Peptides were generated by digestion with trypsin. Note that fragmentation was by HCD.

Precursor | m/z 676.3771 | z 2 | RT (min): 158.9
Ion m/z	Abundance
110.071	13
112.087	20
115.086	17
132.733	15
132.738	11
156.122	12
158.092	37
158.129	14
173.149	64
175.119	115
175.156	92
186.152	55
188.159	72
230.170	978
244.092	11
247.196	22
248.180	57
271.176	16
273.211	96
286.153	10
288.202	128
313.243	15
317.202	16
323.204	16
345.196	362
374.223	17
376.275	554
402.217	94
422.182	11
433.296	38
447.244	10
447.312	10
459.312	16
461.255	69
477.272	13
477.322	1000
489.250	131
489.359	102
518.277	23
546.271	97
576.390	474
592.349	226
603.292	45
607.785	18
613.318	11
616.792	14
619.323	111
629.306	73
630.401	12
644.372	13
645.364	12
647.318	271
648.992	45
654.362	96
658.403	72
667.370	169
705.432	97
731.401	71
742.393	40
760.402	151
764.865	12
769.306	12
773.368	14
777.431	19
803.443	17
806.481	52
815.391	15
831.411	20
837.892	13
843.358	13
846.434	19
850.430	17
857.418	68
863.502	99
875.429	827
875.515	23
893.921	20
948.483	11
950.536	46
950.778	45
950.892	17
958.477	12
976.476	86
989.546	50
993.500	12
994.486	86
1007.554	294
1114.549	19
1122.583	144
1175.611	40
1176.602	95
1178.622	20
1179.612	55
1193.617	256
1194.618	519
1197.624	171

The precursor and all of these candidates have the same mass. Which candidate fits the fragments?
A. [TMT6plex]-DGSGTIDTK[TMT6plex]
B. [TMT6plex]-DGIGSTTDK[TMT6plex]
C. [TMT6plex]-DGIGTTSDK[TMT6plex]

Answer A: [TMT6plex]-DGSGTIDTK[TMT6plex]. Matched b and y ions per candidate: 16 for A, 8 for B and 6 for C.

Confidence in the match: very high, 99%
Peaks accounted for:
- 230.170: intact tag
- 317.202: a1
- 345.196: b1
- 374.223: a2
- 376.275: y1
- 402.217: b2
- 459.312: y2-H2O
- 461.255: a3
- 477.322: y2
- 489.250: b3
- 518.277: a4
- 546.271: b4
- 592.349: y3
- 619.323: a5
- 629.306: b5-H2O
- 647.318: b5
- 667.370: prec-H2O^2+
- 705.432: y4
- 742.393: b6-H2O
- 760.402: b6
- 806.481: y5
- 857.418: b7-H2O
- 863.502: y6
- 875.429: b7
- 948.483: a8
- 950.536: y7
- 976.476: b8
- 989.546: y8-H2O
- 1007.554: y8